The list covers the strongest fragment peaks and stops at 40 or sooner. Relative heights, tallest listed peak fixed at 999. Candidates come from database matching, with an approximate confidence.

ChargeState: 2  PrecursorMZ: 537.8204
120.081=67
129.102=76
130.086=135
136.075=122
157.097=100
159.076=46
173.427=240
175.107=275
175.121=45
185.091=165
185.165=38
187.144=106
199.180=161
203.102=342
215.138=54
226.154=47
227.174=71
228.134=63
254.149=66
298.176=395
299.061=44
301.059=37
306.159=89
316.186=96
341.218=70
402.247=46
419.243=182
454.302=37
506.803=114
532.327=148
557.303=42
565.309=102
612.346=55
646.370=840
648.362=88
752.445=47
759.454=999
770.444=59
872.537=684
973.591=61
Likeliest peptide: TTIINLLMR (favoured); else TTLINLLMR (outside chance)
Ions assigned, assuming the first: a2 175.11; y1 175.12; b2-H2O 185.09; int. TI-CO 187.14; int. II-CO 199.18; b2 203.10; int. TI 215.14; int. II 227.17; int. IN 228.13; b3-H2O 298.18; y2 306.16; b3 316.19; int. IIN 341.22; y3 419.24; int. IINL 454.30; y4 532.33; y5 646.37; y6 759.45; y7 872.54; y8 973.59

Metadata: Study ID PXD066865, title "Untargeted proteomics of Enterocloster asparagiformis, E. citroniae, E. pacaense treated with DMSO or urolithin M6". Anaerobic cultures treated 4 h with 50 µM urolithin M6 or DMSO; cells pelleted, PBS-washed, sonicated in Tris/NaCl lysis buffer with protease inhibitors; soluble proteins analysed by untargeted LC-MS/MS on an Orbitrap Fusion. Recorded for this sample: material: cell lysate; treatment: vehicle (DMSO); time: 4 h. Proteins were cut into peptides with trypsin. The data come from Orbitrap Fusion.